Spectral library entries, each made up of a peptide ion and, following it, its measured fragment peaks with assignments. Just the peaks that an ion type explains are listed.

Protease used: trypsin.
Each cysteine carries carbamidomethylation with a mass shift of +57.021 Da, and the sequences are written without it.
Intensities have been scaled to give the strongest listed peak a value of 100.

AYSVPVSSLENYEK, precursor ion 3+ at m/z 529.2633
> 129.10 13 y(1)-H2O
> 130.09 10 y(1)-NH3
> 136.08 100 imm Y
> 147.08 3 int(SS-CO)
> 147.11 15 y(1)
> 159.11 17 int(SV-CO)
> 169.10 4 int(SV-H2O)
> 169.13 41 int(VP-CO)
> 173.13 16 int(SL-CO)
> 175.07 2 int(SS)
> 187.11 4 int(SV)
> 197.13 21 int(VP)
> 201.12 4 int(SL)
> 207.11 59 a(2)
> 215.14 2 int(LE-CO)
> 226.08 3 int(EN-H2O)
> 235.11 16 b(2)
> 243.13 2 int(LE)
> 244.09 6 int(EN)
> 250.12 5 int(NY-CO)
> 258.15 13 y(2)-H2O
> 266.15 13 int(SVP-H2O)
> 276.16 4 y(2)
> 278.12 3 int(NY)
> 284.16 10 int(SVP)
> 304.13 33 b(3)-H2O
> 322.14 8 b(3)
> 403.20 18 b(4)-H2O
> 421.21 5 b(4)
> 439.22 13 y(3)
> 500.25 5 b(5)-H2O
> 553.26 20 y(4)
> 664.30 12 y(5)-H2O
> 665.29 3 y(5)-NH3
> 682.30 33 y(5)
> 795.39 14 y(6)
> 882.43 14 y(7)
> 969.45 32 y(8)
> 1165.58 3 y(10)
Match confidence: 0.99

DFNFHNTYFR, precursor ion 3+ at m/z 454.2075
> 110.07 55 imm H
> 120.08 100 imm F
> 136.08 29 imm Y
> 158.09 3 y(1)-NH3
> 175.12 15 y(1)
> 235.11 50 a(2)
> 252.11 3 int(HN)
> 285.13 5 int(FH)
> 305.16 4 y(2)-NH3
> 322.19 11 y(2)
> 485.25 6 y(3)
> 586.30 4 y(4)
> 700.35 25 y(5)
> 837.40 12 y(6)
Match confidence: 0.99

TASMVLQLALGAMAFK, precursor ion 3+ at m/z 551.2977
> 145.09 25 a(2)
> 173.09 10 b(2)
> 260.11 20 int(GAM)
> 313.19 15 int(QLA)
> 373.15 17 b(4)-H2O
> 391.17 18 b(4)
> 431.23 10 int(SMVL)
> 472.23 22 b(5)-H2O
> 490.23 33 b(5)
> 496.25 17 y(4)
> 567.29 32 y(5)
> 585.30 18 b(6)-H2O
> 603.32 17 b(6)
> 624.32 100 y(6)
> 713.37 25 b(7)-H2O
> 714.35 25 b(7)-NH3
> 731.38 32 b(7)
> 737.40 20 y(7)
> 844.46 26 b(8)
> 915.49 22 b(9)
> 921.54 51 y(9)
Match confidence: 0.99